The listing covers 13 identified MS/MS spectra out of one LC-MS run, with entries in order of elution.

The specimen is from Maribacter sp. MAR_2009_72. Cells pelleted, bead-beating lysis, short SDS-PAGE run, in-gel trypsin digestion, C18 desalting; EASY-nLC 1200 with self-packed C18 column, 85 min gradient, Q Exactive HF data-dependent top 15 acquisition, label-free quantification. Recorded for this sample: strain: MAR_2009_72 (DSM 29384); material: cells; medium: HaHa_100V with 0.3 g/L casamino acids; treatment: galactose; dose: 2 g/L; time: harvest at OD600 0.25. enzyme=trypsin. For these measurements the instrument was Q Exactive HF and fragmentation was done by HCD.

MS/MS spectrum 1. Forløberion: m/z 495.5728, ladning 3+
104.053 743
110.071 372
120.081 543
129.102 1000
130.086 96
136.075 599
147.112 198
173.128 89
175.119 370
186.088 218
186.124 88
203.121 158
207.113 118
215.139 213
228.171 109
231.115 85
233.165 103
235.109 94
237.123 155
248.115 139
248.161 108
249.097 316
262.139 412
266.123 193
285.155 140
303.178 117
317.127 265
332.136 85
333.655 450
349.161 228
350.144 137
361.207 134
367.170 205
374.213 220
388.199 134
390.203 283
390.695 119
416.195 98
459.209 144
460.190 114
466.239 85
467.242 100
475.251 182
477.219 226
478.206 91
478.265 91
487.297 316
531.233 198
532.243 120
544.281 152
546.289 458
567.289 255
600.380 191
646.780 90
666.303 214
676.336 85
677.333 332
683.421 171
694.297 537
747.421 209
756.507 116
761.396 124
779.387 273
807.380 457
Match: MNREYLMANVKD with an M+1 precursor 99%
Elemental formula: C62H102N18O20S2 | Intensity explained: 36% | Bonds covered: 7 of 11
Ions assigned: 262.14 [y2], 361.21 [y3], 475.25 [y4], 546.29 [y5], 677.33 [y6], 531.23 [b4], 266.12 [b4^2], 694.30 [b5], 807.38 [b6], 666.30 [a5], 779.39 [a6], 285.16 [int ANV], 317.13 [int MAN], 416.20 [int MANV], 104.05 [M immonium], 136.08 [Y immonium]

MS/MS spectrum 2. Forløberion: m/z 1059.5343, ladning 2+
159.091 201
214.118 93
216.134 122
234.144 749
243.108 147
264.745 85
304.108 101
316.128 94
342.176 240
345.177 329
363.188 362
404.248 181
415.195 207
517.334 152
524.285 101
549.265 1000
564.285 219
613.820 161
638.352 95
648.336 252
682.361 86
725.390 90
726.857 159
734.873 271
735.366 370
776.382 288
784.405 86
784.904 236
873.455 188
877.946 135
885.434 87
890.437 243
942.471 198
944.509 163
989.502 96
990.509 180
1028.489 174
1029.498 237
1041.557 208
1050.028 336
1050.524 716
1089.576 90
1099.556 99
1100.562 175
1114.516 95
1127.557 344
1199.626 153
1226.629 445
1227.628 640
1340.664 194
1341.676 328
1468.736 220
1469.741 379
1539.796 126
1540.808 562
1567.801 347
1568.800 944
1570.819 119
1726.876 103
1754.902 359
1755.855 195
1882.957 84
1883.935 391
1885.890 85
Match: RVGPNASSMQVVNQVWESK with an M+2 precursor 99%
Elemental formula: C90H146N28O29S | Intensity explained: 71% | Bonds covered: 9 of 18
Ions assigned: 234.14 [y2], 363.19 [y3], 549.27 [y4], 648.34 [y5], 890.44 [y7], 989.50 [y8], 682.36 [b7], 1028.49 [b10], 1127.56 [b11], 564.29 [b11^2], 1226.63 [b12], 613.82 [b12^2], 1340.66 [b13], 1468.74 [b14], 734.87 [b14^2], 1567.80 [b15], 784.41 [b15^2], 216.13 [y2-H2O], 345.18 [y3-H2O], 1539.80 [a15], 1050.03 [parent-NH3^2], 214.12 [int VN], 243.11 [int NQ], 316.13 [int WE], 342.18 [int VNQ], 415.20 [int VWE], 159.09 [W immonium], 784.90 [b15^2 iso1], 990.51 [y8 iso1], 1029.50 [b10 iso1], 1050.52 [parent-NH3^2 iso1], 1227.63 [b12 iso1], 1341.68 [b13 iso1], 1469.74 [b14 iso1], 1540.81 [a15 iso1], 1568.80 [b15 iso1]

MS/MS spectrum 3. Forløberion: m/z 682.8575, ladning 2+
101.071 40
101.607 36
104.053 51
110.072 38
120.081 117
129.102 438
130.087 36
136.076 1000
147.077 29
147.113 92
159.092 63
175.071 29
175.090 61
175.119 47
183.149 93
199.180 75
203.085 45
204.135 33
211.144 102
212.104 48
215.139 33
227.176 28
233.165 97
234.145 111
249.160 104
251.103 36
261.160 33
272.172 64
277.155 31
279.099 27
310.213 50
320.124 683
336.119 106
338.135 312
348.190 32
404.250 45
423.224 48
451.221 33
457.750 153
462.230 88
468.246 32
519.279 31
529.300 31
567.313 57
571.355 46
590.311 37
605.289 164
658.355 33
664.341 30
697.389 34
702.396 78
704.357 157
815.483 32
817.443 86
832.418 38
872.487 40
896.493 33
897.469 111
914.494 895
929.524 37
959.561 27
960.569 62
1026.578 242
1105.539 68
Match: SSYLPLVE[Methyl]NNSK 90%
Elemental formula: C60H97N15O21 | Precursor mass error: +1.5 ppm | Intensity explained: 71% | Bonds covered: 10 of 11
Ions assigned: 147.11 [y1], 234.15 [y2], 348.19 [y3], 462.23 [y4], 605.29 [y5], 704.36 [y6], 817.44 [y7], 914.49 [y8], 457.75 [y8^2], 175.07 [b2], 338.14 [b3], 451.22 [b4], 129.10 [y1-H2O], 130.09 [y1-NH3], 897.47 [y8-NH3], 320.12 [b3-H2O], 147.08 [a2], 423.22 [a4], 183.15 [int LP-CO], 211.14 [int LP], 249.16 [int YL-CO], 251.10 [int SY], 277.16 [int YL], 310.21 [int PLV], 567.31 [int PLVE[Methyl]N], 136.08 [Y immonium]

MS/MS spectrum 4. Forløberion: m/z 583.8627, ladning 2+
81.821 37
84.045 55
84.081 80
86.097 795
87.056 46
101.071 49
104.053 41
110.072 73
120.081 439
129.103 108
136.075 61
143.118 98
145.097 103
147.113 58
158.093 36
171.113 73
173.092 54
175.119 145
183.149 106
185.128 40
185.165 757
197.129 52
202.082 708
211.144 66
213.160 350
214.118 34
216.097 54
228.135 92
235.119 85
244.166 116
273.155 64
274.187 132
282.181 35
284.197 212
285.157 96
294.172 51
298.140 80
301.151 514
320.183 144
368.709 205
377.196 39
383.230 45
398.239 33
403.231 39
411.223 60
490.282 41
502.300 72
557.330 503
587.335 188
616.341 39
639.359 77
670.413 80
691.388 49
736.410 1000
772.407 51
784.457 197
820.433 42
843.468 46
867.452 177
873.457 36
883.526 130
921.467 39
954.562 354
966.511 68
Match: VIAVNLPGE[Methyl]IK 85%
Elemental formula: C54H95N13O15 | Precursor mass error: +3.2 ppm | Intensity explained: 40% | Bonds covered: 6 of 10
Ions assigned: 147.11 [y1], 557.33 [y5], 670.41 [y6], 784.46 [y7], 883.53 [y8], 954.56 [y9], 213.16 [b2], 284.20 [b3], 129.10 [y1-H2O], 185.17 [a2], 285.16 [int AVN], 298.14 [int PGE[Methyl]], 398.24 [int IAVN], 411.22 [int LPGE[Methyl]], 84.08 [K-NH3 immonium], 86.10 [L/I immonium], 87.06 [N immonium]

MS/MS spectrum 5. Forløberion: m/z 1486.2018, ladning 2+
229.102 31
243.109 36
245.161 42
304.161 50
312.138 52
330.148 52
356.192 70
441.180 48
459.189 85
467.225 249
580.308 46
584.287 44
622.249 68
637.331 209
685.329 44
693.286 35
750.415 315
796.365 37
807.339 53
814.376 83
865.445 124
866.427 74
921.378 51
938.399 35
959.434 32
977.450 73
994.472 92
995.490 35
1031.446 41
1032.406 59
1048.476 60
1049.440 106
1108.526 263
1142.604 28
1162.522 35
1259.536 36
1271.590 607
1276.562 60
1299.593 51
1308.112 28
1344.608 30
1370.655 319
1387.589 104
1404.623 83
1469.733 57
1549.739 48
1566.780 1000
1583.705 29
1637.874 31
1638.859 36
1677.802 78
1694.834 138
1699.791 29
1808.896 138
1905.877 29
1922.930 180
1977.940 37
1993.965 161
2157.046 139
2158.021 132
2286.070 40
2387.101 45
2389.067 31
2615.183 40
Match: LGGQPMTEYANNQPVVYNEDLGIYER with an M+1 precursor 99%
Elemental formula: C130H196N34O44S | Intensity explained: 86% | Bonds covered: 20 of 25
Ions assigned: 304.16 [y2], 467.23 [y3], 580.31 [y4], 637.33 [y5], 750.42 [y6], 865.45 [y7], 994.47 [y8], 1108.53 [y9], 1271.59 [y10], 1370.66 [y11], 1469.73 [y12], 1566.78 [y13], 1694.83 [y14], 1808.90 [y15], 1922.93 [y16], 1993.97 [y17], 2157.05 [y18], 2286.07 [y19], 2387.10 [y20], 2615.18 [y22], 1308.11 [y22^2], 356.19 [b4], 584.29 [b6], 685.33 [b7], 814.38 [b8], 977.45 [b9], 1048.48 [b10], 1162.52 [b11], 1276.56 [b12], 1404.62 [b13], 1699.79 [b16], 1549.74 [y13-NH3], 1677.80 [y14-NH3], 1905.88 [y16-NH3], 1299.59 [y22-NH3^2], 796.37 [b8-H2O], 959.43 [b9-H2O], 1031.45 [b10-NH3], 1259.54 [b12-NH3], 1387.59 [b13-NH3], 1583.71 [b15-NH3], 229.10 [int PM], 243.11 [int NQ], 312.14 [int PMT-H2O], 330.15 [int PMT], 459.19 [int PMTE]

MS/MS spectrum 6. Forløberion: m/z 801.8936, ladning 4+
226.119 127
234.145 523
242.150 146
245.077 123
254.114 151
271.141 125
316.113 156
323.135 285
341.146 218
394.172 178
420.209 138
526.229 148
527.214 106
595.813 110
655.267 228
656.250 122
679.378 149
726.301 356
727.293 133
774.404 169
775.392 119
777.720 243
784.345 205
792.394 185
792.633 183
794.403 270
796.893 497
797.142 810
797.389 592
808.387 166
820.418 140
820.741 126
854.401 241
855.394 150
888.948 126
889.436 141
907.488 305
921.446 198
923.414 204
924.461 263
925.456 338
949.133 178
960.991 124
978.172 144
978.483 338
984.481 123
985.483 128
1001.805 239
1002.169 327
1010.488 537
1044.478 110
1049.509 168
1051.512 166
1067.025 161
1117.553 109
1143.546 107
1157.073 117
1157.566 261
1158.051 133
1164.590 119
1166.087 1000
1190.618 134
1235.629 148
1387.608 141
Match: QAASADEAKPTLGDANDALQALKDKMEADSK with an M+2 precursor 99%
Elemental formula: C132H220N38O52S | Intensity explained: 67% | Bonds covered: 18 of 30
Ions assigned: 234.15 [y2], 420.21 [y4], 808.39 [y7], 923.41 [y8], 1051.51 [y9], 1164.59 [y10], 1235.63 [y11], 774.40 [y14^2], 888.95 [y16^2], 924.46 [y17^2], 1010.49 [y19^2], 1067.03 [y20^2], 1117.55 [y21^2], 1166.09 [y22^2], 777.72 [y22^3], 820.42 [y23^3], 925.46 [y26^3], 949.13 [y27^3], 271.14 [b3], 984.48 [b20^2], 1157.07 [y22-H2O^2], 1157.57 [y22-NH3^2], 254.11 [b3-NH3], 341.15 [b4-NH3], 526.23 [b6-H2O], 527.21 [b6-NH3], 655.27 [b7-H2O], 656.25 [b7-NH3], 726.30 [b8-H2O], 727.29 [b8-NH3], 854.40 [b9-H2O], 855.39 [b9-NH3], 796.89 [parent-H2O^4], 797.14 [parent-NH3^4], 242.15 [int LQ], 245.08 [int DE], 316.11 [int ADE], 797.39 [parent-NH3^4 iso1]

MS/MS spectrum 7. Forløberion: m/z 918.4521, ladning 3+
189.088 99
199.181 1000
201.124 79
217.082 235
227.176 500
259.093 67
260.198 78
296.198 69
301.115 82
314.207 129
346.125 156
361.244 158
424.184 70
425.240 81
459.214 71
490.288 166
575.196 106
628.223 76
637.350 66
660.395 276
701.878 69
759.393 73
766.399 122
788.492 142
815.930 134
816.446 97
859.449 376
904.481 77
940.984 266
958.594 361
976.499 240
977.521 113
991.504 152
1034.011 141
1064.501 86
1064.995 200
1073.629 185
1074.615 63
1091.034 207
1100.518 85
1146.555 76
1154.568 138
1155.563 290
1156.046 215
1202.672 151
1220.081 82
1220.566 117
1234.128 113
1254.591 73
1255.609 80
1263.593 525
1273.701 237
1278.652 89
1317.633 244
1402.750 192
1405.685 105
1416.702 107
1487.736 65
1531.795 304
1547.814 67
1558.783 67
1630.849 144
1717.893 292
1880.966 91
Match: ILSEENDAYSVEEAEDGLKGIETIK with an M+1 precursor 99%
Elemental formula: C118H190N28O47 | Intensity explained: 75% | Bonds covered: 20 of 24
Ions assigned: 260.20 [y2], 361.24 [y3], 490.29 [y4], 660.40 [y6], 788.49 [y7], 958.59 [y9], 1073.63 [y10], 1202.67 [y11], 1273.70 [y12], 637.35 [y12^2], 1402.75 [y13], 701.88 [y13^2], 1531.80 [y14], 766.40 [y14^2], 1630.85 [y15], 815.93 [y15^2], 1717.89 [y16], 859.45 [y16^2], 1880.97 [y17], 940.98 [y17^2], 976.50 [y18^2], 1034.01 [y19^2], 1091.03 [y20^2], 1155.56 [y21^2], 1220.08 [y22^2], 1263.59 [y23^2], 227.18 [b2], 314.21 [b3], 1146.56 [y21-H2O^2], 1254.59 [y23-H2O^2], 296.20 [b3-H2O], 425.24 [b4-H2O], 199.18 [a2], 189.09 [int SE-CO], 201.12 [int LS], 217.08 [int SE], 259.09 [int EE], 301.12 [int NDA], 346.13 [int SEE]

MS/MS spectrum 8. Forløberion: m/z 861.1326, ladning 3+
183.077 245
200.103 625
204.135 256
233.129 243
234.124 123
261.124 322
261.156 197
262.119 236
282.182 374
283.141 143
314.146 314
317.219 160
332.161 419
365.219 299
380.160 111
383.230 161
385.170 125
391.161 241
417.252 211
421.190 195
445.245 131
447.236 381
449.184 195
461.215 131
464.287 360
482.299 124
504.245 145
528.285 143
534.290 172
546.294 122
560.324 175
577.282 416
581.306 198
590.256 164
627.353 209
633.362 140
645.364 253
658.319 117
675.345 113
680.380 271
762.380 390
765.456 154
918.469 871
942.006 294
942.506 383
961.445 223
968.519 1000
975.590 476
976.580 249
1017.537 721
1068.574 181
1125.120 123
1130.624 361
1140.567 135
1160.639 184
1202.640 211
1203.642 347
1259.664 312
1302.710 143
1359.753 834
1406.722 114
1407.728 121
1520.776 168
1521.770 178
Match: YPALTVPMGYKPTGEPISLTFIGK with an M+1 precursor 90%
Elemental formula: C122H190N26O33S | Intensity explained: 43% | Bonds covered: 11 of 23
Ions assigned: 204.14 [y2], 317.22 [y3], 464.29 [y4], 765.46 [y7], 383.23 [y7^2], 975.59 [y9], 1359.75 [y13], 680.38 [y13^2], 968.52 [y18^2], 1068.57 [y20^2], 1125.12 [y21^2], 1160.64 [y22^2], 261.12 [b2], 332.16 [b3], 445.25 [b4], 546.29 [b5], 645.36 [b6], 528.29 [b5-H2O], 627.35 [b6-H2O], 233.13 [a2], 417.25 [a4], 282.18 [int PAL], 385.17 [int PTGE], 449.18 [int PMGY], 482.30 [int PALTV], 577.28 [int PMGYK]

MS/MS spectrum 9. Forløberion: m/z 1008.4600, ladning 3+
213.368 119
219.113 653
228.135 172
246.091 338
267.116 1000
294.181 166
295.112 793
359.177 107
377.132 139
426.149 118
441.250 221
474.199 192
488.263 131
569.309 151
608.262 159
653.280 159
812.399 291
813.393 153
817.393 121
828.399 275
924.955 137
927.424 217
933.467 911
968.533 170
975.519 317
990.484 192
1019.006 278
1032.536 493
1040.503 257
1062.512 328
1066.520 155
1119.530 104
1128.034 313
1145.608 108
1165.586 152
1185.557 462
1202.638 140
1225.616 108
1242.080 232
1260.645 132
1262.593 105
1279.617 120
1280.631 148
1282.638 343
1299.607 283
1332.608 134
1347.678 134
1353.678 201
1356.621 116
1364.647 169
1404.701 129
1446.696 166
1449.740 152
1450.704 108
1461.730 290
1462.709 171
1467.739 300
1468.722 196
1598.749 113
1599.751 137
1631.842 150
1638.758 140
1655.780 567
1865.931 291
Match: YMMNLDMSGNPIGMNAGGKLDNEQFFK with an M+1 precursor 98%
Elemental formula: C130H200N34O41S4 | Intensity explained: 66% | Bonds covered: 21 of 26
Ions assigned: 294.18 [y2], 441.25 [y3], 569.31 [y4], 812.40 [y6], 927.42 [y7], 1040.50 [y8], 1225.62 [y10], 1282.64 [y11], 1353.68 [y12], 1467.74 [y13], 1598.75 [y14], 1655.78 [y15], 828.40 [y15^2], 1865.93 [y17], 933.47 [y17^2], 990.48 [y18^2], 1019.01 [y19^2], 1062.51 [y20^2], 1128.03 [y21^2], 1185.56 [y22^2], 1242.08 [y23^2], 1364.65 [y25^2], 295.11 [b2], 426.15 [b3], 653.28 [b5], 1449.74 [y13-H2O], 1450.70 [y13-NH3], 1638.76 [y15-NH3], 924.96 [y17-NH3^2], 1119.53 [y21-NH3^2], 267.12 [a2], 228.14 [int NL], 246.09 [int MN], 359.18 [int MNL], 377.13 [int MMN], 474.20 [int MNLD], 1599.75 [y14 iso1]

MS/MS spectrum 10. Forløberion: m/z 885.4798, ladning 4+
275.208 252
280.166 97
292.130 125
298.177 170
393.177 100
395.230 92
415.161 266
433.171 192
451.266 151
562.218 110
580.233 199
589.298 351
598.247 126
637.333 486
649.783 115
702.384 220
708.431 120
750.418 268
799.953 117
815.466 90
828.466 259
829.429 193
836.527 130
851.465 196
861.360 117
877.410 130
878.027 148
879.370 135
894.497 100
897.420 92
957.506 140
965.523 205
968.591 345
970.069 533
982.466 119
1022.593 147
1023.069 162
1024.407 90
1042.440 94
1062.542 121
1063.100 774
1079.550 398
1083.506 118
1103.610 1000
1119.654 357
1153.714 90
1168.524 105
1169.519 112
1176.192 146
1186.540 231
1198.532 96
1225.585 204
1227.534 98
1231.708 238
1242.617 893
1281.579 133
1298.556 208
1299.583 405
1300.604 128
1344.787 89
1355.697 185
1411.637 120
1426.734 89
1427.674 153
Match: EGYTFPVTYQIIGEPSPISLLKPPGSYVIDKK with an M+2 precursor 90%
Elemental formula: C167H258N36O48 | Intensity explained: 42% | Bonds covered: 10 of 31
Ions assigned: 275.21 [y2], 1103.61 [y10], 1231.71 [y11], 1344.79 [y12], 878.03 [y16^2], 970.07 [y18^2], 1063.10 [y20^2], 1119.65 [y21^2], 1176.19 [y22^2], 598.25 [b5], 1186.54 [b10], 433.17 [b4-H2O], 580.23 [b5-H2O], 877.41 [b8-H2O], 1168.52 [b10-H2O], 1169.52 [b10-NH3], 280.17 [int PVT-H2O], 298.18 [int PVT], 393.18 [int TYQ], 395.23 [int PSPI], 589.30 [int PVTYQ], 702.38 [int PVTYQI]

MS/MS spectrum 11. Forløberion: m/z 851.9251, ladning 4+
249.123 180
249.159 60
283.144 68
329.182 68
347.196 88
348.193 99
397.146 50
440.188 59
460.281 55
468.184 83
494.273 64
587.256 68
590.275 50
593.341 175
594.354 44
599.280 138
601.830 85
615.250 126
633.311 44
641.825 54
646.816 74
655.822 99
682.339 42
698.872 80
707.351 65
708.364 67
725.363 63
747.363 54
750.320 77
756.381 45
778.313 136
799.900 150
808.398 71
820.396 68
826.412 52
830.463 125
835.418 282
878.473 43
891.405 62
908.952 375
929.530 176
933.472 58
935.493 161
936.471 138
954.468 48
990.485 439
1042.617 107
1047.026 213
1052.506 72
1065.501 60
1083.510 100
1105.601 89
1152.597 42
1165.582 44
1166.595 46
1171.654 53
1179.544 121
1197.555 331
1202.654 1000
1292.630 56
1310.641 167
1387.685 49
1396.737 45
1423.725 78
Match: ETFPHITQENILYFASDGHPGLGGLDVFATR with an M+2 precursor 99%
Elemental formula: C155H228N40O47 | Intensity explained: 70% | Bonds covered: 19 of 30
Ions assigned: 494.27 [y4], 593.34 [y5], 708.36 [y6], 878.47 [y8], 935.49 [y9], 1105.60 [y11], 1202.65 [y12], 601.83 [y12^2], 1396.74 [y14], 698.87 [y14^2], 756.38 [y15^2], 799.90 [y16^2], 835.42 [y17^2], 908.95 [y18^2], 990.49 [y19^2], 1047.03 [y20^2], 725.36 [b6], 826.41 [b7], 954.47 [b8], 1083.51 [b9], 1197.56 [b10], 599.28 [b10^2], 1310.64 [b11], 655.82 [b11^2], 1423.73 [b12], 1387.69 [y26-NH3^2], 707.35 [b6-H2O], 808.40 [b7-H2O], 1065.50 [b9-H2O], 1179.54 [b10-H2O], 590.28 [b10-H2O^2], 1292.63 [b11-H2O], 646.82 [b11-H2O^2], 249.12 [int TF], 397.15 [int SDGH]

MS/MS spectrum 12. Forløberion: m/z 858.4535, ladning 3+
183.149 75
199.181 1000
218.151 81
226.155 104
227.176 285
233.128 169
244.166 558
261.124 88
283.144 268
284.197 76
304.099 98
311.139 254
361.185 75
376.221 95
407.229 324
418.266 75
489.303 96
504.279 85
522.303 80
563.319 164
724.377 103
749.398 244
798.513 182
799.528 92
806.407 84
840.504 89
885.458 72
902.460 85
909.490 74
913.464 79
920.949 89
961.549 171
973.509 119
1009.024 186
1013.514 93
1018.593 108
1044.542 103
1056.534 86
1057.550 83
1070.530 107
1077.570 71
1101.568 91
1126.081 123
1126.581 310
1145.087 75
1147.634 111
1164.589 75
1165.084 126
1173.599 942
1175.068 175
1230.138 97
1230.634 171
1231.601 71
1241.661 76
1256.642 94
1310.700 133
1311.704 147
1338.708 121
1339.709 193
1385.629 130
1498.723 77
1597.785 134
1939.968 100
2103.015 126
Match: IIGSNAAEELRDNLDLVWGVYPK with an M+1 precursor 99%
Elemental formula: C116H182N30O36 | Intensity explained: 52% | Bonds covered: 12 of 22
Ions assigned: 244.17 [y2], 407.23 [y3], 563.32 [y5], 749.40 [y6], 961.55 [y8], 973.51 [y16^2], 1009.02 [y17^2], 1044.54 [y18^2], 1101.57 [y19^2], 1145.09 [y20^2], 1173.60 [y21^2], 1230.14 [y22^2], 227.18 [b2], 284.20 [b3], 806.41 [b15^2], 1165.08 [b21^2], 226.16 [y2-H2O], 1164.59 [y21-H2O^2], 199.18 [a2], 233.13 [int YP-CO], 261.12 [int YP], 1230.63 [y22^2 iso1]

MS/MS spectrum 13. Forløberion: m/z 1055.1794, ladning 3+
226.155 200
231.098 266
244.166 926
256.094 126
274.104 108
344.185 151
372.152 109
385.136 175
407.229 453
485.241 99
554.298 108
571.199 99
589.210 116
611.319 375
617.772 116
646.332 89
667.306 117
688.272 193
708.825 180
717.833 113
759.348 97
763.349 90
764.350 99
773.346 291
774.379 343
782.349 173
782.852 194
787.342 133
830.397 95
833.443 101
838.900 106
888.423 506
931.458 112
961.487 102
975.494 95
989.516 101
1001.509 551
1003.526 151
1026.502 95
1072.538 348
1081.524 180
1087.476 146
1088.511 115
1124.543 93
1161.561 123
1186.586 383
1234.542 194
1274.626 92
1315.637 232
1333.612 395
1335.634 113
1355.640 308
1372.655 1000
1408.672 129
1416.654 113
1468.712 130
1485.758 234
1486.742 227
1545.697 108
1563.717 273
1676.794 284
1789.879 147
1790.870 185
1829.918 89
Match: N[Deamidated]GTEGEVVYHFVTELLGENALNYGFYPK with an M+2 precursor 90%
Elemental formula: C146H209N33O46 | Intensity explained: 82% | Bonds covered: 21 of 27
Ions assigned: 244.17 [y2], 407.23 [y3], 554.30 [y4], 611.32 [y5], 774.38 [y6], 888.42 [y7], 1001.51 [y8], 1072.54 [y9], 1186.59 [y10], 1315.64 [y11], 1372.66 [y12], 1485.76 [y13], 274.10 [b3], 589.21 [b6], 688.27 [b7], 787.34 [b8], 1087.48 [b10], 1234.54 [b11], 617.77 [b11^2], 1333.61 [b12], 667.31 [b12^2], 717.83 [b13^2], 1563.72 [b14], 782.35 [b14^2], 1676.79 [b15], 838.90 [b15^2], 1789.88 [b16], 226.16 [y2-H2O], 1355.64 [y12-NH3], 1468.71 [y13-NH3], 1486.74 [y26-NH3^2], 256.09 [b3-H2O], 385.14 [b4-H2O], 571.20 [b6-H2O], 1416.65 [b13-H2O], 708.83 [b13-H2O^2], 1545.70 [b14-H2O], 773.35 [b14-H2O^2], 759.35 [a8], 231.10 [int TE], 372.15 [int GENA], 782.85 [b14^2 iso1], 1790.87 [b16 iso1]